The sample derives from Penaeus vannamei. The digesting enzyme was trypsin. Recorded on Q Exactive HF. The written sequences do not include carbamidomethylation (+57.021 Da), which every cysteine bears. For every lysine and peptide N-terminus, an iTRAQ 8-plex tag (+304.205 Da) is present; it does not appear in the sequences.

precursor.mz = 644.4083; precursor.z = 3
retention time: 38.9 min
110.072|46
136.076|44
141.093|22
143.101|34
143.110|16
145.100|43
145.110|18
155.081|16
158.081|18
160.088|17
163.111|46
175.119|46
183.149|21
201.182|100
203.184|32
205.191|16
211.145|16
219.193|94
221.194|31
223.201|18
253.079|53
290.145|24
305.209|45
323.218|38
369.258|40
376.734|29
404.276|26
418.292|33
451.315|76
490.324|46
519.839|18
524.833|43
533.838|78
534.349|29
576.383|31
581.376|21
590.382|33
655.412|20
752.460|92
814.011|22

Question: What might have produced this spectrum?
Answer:
1) KLESIPGFK (0.99)

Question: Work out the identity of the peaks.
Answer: b1++ 369.258; y4++ 376.734; y1 451.315; b3++ 490.324; b4-H2O++ 524.833; b4++ 533.838; b5-H2O++ 581.376; b5++ 590.382; y3 655.412; y4 752.460

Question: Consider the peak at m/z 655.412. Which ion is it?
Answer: The ion at m/z 655.412 is y3, corresponding to the last 3 residues (GFK), charge 1+.